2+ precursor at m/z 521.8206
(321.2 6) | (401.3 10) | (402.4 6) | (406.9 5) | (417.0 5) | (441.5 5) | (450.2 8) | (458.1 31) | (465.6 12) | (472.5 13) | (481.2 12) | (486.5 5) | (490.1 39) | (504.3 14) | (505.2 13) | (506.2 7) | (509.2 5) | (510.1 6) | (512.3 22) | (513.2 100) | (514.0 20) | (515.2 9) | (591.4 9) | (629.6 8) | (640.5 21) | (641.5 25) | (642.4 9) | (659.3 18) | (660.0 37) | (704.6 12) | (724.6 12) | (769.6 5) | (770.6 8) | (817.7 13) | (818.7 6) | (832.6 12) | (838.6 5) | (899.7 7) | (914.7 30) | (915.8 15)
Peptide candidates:
1) KPLIIM[+15.9949]SPK (0.95)
Backbone bonds with an ion: 4 of 8; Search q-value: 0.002; Measured neutral mass: 1041.627 Da; Order not shown by the fragments: I5-K9
Fragment ions: [(321.2, "b3-H2O"), (458.1, "y8^2"), (513.2, "parent-H2O^2"), (591.4, "y5"), (704.6, "y6"), (817.7, "y7"), (818.7, "y7 M+1"), (914.7, "y8"), (915.8, "y8 M+1")]

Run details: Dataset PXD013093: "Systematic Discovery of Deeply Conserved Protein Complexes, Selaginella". The sample was taken from Selaginella moellendorffii. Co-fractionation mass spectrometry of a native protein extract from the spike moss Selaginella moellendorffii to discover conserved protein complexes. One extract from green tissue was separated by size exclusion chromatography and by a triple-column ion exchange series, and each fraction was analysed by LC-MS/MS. Sample conditions: run type: fraction series; material: green tissue; extract: native protein extract, size exclusion chromatography; fraction: SEC fraction 04. The sample was digested using trypsin. Source instrument: Orbitrap Fusion Lumos. Low-resolution MS/MS; allow 0.5 m/z on fragment masses.